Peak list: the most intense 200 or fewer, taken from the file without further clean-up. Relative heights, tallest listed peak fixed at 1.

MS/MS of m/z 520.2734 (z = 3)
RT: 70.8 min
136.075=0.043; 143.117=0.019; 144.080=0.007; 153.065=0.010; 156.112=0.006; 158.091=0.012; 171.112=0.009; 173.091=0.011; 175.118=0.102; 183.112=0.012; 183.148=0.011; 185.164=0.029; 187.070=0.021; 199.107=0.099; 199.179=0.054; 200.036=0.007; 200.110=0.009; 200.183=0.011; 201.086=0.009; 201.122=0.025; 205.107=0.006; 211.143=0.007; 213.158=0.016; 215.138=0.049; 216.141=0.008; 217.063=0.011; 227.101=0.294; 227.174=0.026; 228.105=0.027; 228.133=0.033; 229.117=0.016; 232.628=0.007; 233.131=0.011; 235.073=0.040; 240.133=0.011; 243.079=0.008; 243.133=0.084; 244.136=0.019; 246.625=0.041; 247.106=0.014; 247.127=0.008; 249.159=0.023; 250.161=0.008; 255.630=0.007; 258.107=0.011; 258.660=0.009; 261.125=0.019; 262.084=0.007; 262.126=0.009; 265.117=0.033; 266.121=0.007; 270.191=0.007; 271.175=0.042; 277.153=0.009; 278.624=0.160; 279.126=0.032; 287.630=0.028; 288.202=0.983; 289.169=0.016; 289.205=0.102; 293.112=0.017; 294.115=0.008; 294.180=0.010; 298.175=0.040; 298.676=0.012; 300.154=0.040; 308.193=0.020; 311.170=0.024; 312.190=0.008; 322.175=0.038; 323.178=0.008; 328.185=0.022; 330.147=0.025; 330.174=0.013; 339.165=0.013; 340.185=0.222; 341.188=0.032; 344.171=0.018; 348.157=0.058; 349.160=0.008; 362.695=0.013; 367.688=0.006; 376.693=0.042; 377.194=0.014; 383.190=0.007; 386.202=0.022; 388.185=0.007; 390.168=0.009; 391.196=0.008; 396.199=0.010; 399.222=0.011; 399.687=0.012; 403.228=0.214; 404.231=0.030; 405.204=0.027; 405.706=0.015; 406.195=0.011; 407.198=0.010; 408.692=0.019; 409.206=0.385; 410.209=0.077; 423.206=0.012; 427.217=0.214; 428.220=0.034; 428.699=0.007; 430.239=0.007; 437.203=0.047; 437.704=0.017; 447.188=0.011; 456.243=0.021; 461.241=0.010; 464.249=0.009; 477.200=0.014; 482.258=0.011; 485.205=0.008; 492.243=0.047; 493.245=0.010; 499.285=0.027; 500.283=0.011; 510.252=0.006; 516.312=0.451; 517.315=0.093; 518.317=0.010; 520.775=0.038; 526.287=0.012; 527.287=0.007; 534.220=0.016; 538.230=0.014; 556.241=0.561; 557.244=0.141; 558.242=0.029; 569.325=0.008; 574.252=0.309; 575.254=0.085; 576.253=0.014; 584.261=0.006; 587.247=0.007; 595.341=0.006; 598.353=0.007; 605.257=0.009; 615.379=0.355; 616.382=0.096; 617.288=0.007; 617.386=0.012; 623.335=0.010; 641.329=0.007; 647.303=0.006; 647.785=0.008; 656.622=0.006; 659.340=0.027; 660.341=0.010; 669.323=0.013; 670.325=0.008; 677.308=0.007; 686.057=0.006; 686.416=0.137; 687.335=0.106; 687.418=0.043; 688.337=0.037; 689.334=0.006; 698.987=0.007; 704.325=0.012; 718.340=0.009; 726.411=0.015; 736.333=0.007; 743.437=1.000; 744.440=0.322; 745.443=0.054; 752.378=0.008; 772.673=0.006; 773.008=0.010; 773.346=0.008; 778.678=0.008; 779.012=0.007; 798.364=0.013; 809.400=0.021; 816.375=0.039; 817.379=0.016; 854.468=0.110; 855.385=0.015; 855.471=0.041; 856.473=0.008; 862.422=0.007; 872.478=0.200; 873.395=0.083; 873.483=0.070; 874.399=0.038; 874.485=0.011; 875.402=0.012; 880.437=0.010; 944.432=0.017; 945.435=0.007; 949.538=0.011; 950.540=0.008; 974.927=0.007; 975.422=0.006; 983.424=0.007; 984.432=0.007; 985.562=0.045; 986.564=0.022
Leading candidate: (+26)-AEISM(ox)LEGAVLDIR, highly likely
Error: -5.7 ppm | Explained intensity: 85% | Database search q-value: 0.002 | From protein: Glutathione S-transferase class-mu 26 kDa isozyme (P08515) | Taxon: Schistosoma japonicum | Observed mass: 1557.798 Da
Ion assignments:
ion	m/z
y1	175.118
y2	288.202
y3	403.228
y4	516.312
y4²⁺	258.660
y5	615.379
y5²⁺	308.193
y6	686.416
y7	743.437
y8	872.478
y9	985.562
b2	227.101
b3	340.185
b4	427.217
b5	574.252
b6	687.335
b7	816.375
b8	873.395
b9	944.432
y1-NH3	158.091
y2-H2O	270.191
y2-NH3	271.175
y3-NH3	386.202
y4-NH3	499.285
y5-NH3	598.353
y7-NH3	726.411
y8-H2O	854.468
b3-H2O	322.175
b4-H2O	409.206
b5-CH4SO	510.252
b5-H2O	556.241
b6-CH4SO	623.335
b6-H2O	669.323
b7-CH4SO	752.378
b7-H2O	798.364
b8-CH4SO	809.400
b8-H2O	855.385
b9-CH4SO	880.437
a2	199.107
a3	312.190
a4	399.222
a6	659.340
AV-CO internal	143.117
AV internal	171.112
IS-H2O internal	183.112
VL-CO internal	185.164
EG internal	187.070
IS internal	201.122
VL internal	213.158
EI-CO internal	215.138
SM(ox)-H2O internal	217.063
GAV internal	228.133
LD internal	229.117
M(ox)L-CO internal	233.131
SM(ox) internal	235.073
EI internal	243.133
EGA internal	258.107
M(ox)L internal	261.125
LEG internal	300.154
VLD internal	328.185
ISM(ox)-H2O internal	330.147
ISM(ox) internal	348.157
M(ox)LE internal	390.168
M(ox)LEG internal	447.188
ISM(ox)L internal	461.241
EISM(ox) internal	477.200
a2+i	200.110
EI-CO internal+i	216.141
b2+i	228.105
EI internal+i	244.136
y2+i	289.205
b3-H2O+i	323.178
b3+i	341.188
ISM(ox) internal+i	349.160
y3+i	404.231
b4-H2O+i	410.209
b4+i	428.220
y4+i	517.315
y4+2i	518.317
b5-H2O+i	557.244
b5+i	575.254
b5+2i	576.253
y5+i	616.382
y5+2i	617.386
a6+i	660.341
b6-H2O+i	670.325
y6+i	687.418
b6+i	688.337
b6+2i	689.334
y7+i	744.440
y7+2i	745.443
b7+i	817.379
y8-H2O+i	855.471
y8-H2O+2i	856.473
y8+i	873.483
b8+i	874.399
y8+2i	874.485
b8+2i	875.402
b9+i	945.435
y9+i	986.564

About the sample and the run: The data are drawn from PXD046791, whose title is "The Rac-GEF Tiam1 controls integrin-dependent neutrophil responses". The sample analysed here came from Mus musculus. Sample details: material: neutrophils; treatment: fMLP; bait GST-Rac1-G15A; extract: GST-Rac1-G15A pull-down, high-pH reversed-phase fractions. enzyme=trypsin. The fragmentation method was HCD, and the measurements were made on Orbitrap Fusion Lumos.